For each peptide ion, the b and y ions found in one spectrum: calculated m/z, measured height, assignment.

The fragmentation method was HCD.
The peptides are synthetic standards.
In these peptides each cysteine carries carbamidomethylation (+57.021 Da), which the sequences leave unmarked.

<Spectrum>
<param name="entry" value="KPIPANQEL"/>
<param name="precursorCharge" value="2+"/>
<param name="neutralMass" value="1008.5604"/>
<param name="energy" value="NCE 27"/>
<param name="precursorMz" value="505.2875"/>
<mz>878.473 784.420 749.430 671.336 621.372 574.283 507.329 503.246 439.740 436.292 389.203 375.219 339.239 311.190 261.145 226.155 218.650 132.102</mz>
<intensity>44.6 4.1 55.1 41.7 25.1 0.9 12.7 1.7 12.7 3.0 2.2 13.8 100.0 9.3 5.8 16.1 0.7 28.7</intensity>
<assignment>"b8" "y7" "b7" "y6" "b6" "y5" "b5" "y4" "b8^2+" "b4" "y3" "b7^2+" "b3" "b6^2+" "y2" "b2" "b4^2+" "y1"</assignment>
</Spectrum>

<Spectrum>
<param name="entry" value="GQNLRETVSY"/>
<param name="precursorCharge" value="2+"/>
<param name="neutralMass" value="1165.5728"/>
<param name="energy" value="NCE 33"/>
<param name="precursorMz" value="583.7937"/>
<mz>985.506 981.500 898.474 867.457 799.406 754.373 698.358 569.315 493.257 449.741 413.214 400.206 377.690 368.182 349.683 300.130 269.113 186.087 182.081</mz>
<intensity>28.9 41.3 81.3 8.6 34.1 11.5 6.9 7.6 2.3 1.5 1.4 2.5 2.4 2.5 0.9 5.4 100.0 18.1 78.1</intensity>
<assignment>"b9" "y8" "b8" "y7" "b7" "y6" "b6" "b5" "b9^2+" "b8^2+" "b4" "b7^2+" "y6^2+" "y3" "b6^2+" "b3" "y2" "b2" "y1"</assignment>
</Spectrum>

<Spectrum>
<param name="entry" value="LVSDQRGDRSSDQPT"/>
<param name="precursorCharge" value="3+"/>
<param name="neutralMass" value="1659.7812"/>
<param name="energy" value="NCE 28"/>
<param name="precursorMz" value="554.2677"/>
<mz>962.417 871.427 790.369 774.356 724.822 722.842 681.306 658.813 623.792 601.300 559.763 514.268 415.219 345.177 300.192 217.118 213.160 120.066</mz>
<intensity>0.3 1.0 1.6 15.2 100.0 89.3 2.6 32.1 15.9 0.6 0.4 0.2 0.6 0.8 0.5 31.4 13.0 0.9</intensity>
<assignment>"y9" "b8" "y7" "y14^2+" "y13^2+" "b13^2+" "y12^2+" "b12^2+" "y11^2+" "b11^2+" "y10^2+" "b9^2+" "b4" "y3" "b3" "y2" "b2" "y1"</assignment>
</Spectrum>

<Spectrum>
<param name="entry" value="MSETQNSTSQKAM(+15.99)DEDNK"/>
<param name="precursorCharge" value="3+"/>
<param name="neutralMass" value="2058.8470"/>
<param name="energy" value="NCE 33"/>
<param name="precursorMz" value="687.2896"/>
<mz>1483.633 1369.590 1282.558 1181.510 1094.478 966.420 964.911 921.395 856.873 838.325 806.349 767.288 742.320 685.299 641.783 620.252 591.259 505.225 483.713 449.170 376.183 348.122 261.156 219.080 147.113</mz>
<intensity>7.1 8.4 5.2 8.4 6.4 9.2 100.0 48.2 69.5 23.8 29.3 12.3 40.3 22.2 20.1 15.7 16.3 22.2 7.4 6.5 13.7 9.3 77.0 32.9 11.6</intensity>
<assignment>"y13" "y12" "y11" "y10" "y9" "y8" "y17^2+" "y16^2+" "y15^2+" "y7" "y14^2+" "y6" "y13^2+" "y12^2+" "y11^2+" "y5" "y10^2+" "y4" "y8^2+" "b4" "y3" "b3" "y2" "b2" "y1"</assignment>
</Spectrum>

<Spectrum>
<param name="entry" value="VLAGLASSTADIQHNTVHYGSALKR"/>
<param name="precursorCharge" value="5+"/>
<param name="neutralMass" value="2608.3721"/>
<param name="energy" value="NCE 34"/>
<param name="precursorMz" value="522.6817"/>
<mz>931.511 905.471 869.953 812.439 812.427 794.452 755.897 719.366 695.687 691.868 682.862 666.677 637.666 631.389 623.339 603.983 580.304 541.962 466.259 461.581 454.302 341.218 311.175 284.197 213.160 175.119</mz>
<intensity>31.8 26.7 24.3 22.9 22.9 59.4 16.6 23.5 14.5 55.4 14.0 22.5 41.3 67.8 30.2 62.7 42.1 14.2 69.2 15.1 24.6 33.4 14.8 11.3 68.8 100.0</intensity>
<assignment>"y8" "y16^2+" "y15^2+" "y14^2+" "b24^3+" "y7" "y13^2+" "y20^3+" "y19^3+" "y12^2+" "b14^2+" "y18^3+" "y17^3+" "y6" "y11^2+" "y16^3+" "y15^3+" "y14^3+" "y8^2+" "y12^3+" "b5" "b4" "y8^3+" "b3" "b2" "y1"</assignment>
</Spectrum>

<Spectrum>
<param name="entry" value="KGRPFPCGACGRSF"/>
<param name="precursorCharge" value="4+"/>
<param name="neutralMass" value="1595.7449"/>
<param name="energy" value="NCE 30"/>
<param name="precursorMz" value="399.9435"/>
<mz>900.451 754.330 697.309 628.271 626.271 586.346 486.248 466.241 450.729 448.885 439.278 422.218 409.219 349.158 342.203 313.639 293.677 253.118 186.124 166.086</mz>
<intensity>1.2 1.7 5.6 7.7 100.0 6.6 29.4 69.7 83.0 1.4 1.6 9.7 5.7 1.7 10.2 15.1 9.1 5.0 2.0 19.5</intensity>
<assignment>"b8" "y7" "y6" "y11^2+" "y5" "b5" "b9^2+" "y4" "b8^2+" "b12^3+" "b4" "b7^2+" "y3" "y6^2+" "b6^2+" "y5^2+" "b5^2+" "y2" "b2" "y1"</assignment>
</Spectrum>

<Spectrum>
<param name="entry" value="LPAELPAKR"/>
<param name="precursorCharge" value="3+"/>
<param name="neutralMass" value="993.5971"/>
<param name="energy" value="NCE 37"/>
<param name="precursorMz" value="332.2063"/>
<mz>784.468 713.430 584.388 471.304 411.224 392.737 374.251 303.214 292.698 282.181 236.156 211.144 175.119</mz>
<intensity>26.5 16.5 29.1 100.0 11.1 1.6 29.3 13.5 4.7 2.3 27.9 4.5 70.1</intensity>
<assignment>"y7" "y6" "y5" "y4" "b4" "y7^2+" "y3" "y2" "y5^2+" "b3" "y4^2+" "b2" "y1"</assignment>
</Spectrum>

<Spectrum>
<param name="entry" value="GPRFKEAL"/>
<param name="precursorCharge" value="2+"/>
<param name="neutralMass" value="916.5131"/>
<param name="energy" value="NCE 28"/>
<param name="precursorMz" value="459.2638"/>
<mz>786.426 763.446 715.389 607.345 586.346 460.277 458.251 430.753 393.716 382.227 358.198 332.182 311.183 293.677 203.139 155.081 132.102</mz>
<intensity>7.9 0.7 25.7 1.3 24.5 1.6 5.4 2.3 100.0 0.3 32.7 1.7 5.4 7.5 27.0 2.0 18.9</intensity>
<assignment>"b7" "y6" "b6" "y5" "b5" "y4" "b4" "y7^2+" "b7^2+" "y6^2+" "b6^2+" "y3" "b3" "b5^2+" "y2" "b2" "y1"</assignment>
</Spectrum>

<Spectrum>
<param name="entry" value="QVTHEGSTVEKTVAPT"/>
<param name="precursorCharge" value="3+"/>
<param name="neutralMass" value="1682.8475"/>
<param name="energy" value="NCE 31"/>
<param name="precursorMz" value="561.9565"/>
<mz>1196.591 1068.496 945.525 939.453 844.477 840.385 745.409 739.337 734.376 728.868 698.857 678.344 652.305 649.323 616.366 598.799 595.283 534.751 488.271 466.241 422.742 420.696 370.172 329.182 326.656 298.145 288.155 228.134 217.118 120.066</mz>
<intensity>0.5 8.7 0.6 3.3 2.6 4.3 9.9 2.9 6.1 1.4 2.9 0.5 1.5 4.0 3.5 1.6 2.5 0.9 0.3 1.8 0.6 1.6 0.5 4.8 0.5 0.4 8.1 3.5 100.0 1.5</intensity>
<assignment>"b11" "b10" "y9" "b9" "y8" "b8" "y7" "b7" "b14^2+" "y14^2+" "b13^2+" "y13^2+" "b6" "b12^2+" "y6" "b11^2+" "b5" "b10^2+" "y5" "b4" "y8^2+" "b8^2+" "b7^2+" "b3" "b6^2+" "b5^2+" "y3" "b2" "y2" "y1"</assignment>
</Spectrum>